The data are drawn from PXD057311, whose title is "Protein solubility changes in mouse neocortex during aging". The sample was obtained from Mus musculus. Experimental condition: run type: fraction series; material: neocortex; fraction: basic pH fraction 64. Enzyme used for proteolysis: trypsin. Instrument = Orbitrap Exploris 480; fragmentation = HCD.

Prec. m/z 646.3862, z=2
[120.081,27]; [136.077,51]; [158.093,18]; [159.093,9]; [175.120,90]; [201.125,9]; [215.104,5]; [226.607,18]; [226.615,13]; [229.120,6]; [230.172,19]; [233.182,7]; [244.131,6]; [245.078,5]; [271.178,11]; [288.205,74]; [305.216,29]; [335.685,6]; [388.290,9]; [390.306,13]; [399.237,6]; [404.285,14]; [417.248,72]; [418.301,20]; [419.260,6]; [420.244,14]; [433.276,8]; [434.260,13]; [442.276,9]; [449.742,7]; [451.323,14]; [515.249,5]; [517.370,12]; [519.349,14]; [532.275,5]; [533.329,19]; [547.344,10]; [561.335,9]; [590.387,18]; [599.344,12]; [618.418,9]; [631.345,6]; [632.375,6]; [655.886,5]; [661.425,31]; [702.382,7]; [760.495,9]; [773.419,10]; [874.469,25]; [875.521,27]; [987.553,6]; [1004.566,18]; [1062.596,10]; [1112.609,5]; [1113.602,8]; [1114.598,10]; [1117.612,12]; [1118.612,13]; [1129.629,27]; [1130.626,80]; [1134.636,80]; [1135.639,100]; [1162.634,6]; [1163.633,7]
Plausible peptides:
#1 (tmtpro)-LTAAVDELR	99%
Modified residues: a TMTpro tag on the N-terminus; Molecular formula: C50[13C]7H99N13[15N]2O18; Calculated monoisotopic mass: 1290.7468 Da; Mass error: +8.5 ppm; Matched intensity: 42%; Protein match: Peroxisomal trans-2-enoyl-CoA reductase (Pecr, Q99MZ7); Position in protein: 55-63; Protein's organism: Mus musculus; Order not fixed by the main ion series: none
Matched peaks:
175.120	y1
288.205	y2
417.248	y3
532.275	y4
631.345	y5
702.382	y6
773.419	y7
874.469	y8
418.301	b1
519.349	b2
590.387	b3
661.425	b4
760.495	b5
875.521	b6
1004.566	b7
158.093	y1-NH3
271.178	y2-NH3
399.237	y3-H2O
515.249	y4-NH3
390.306	a1
244.131	internal-TAA
305.216	intact tag